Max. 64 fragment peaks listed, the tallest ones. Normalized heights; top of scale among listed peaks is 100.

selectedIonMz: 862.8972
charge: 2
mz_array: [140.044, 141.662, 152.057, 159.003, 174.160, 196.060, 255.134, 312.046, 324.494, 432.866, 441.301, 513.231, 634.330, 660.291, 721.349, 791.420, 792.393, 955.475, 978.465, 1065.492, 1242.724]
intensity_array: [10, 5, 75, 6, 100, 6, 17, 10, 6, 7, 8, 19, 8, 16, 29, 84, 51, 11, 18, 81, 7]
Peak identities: 721.349 -> y6, 792.393 -> y7 +A, 978.465 -> y8 +W, 1065.492 -> y9 +S, 255.134 -> b2 +(+26)-LD, 513.231 -> b5 +SGN, 660.291 -> b6 +F
Call: (+26)-LDSGNFSWASEQTTR (low)
Measured neutral mass: 1723.780 Da

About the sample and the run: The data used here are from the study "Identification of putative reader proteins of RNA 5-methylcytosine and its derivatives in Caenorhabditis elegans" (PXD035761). The sample derives from Caenorhabditis elegans. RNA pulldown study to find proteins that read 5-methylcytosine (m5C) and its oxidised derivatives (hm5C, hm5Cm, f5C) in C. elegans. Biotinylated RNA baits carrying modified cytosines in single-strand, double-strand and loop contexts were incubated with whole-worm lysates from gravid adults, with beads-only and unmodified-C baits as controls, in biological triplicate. Sample details: material: whole worm lysate, RNA bait pulldown; time: gravid adult; medium: NGM plates with E. coli HB101. Cleaved with trypsin. The mass spectrometer used for acquisition was Q Exactive. Processing: isotope clusters collapsed and converted to charge 1; other peaks left as measured.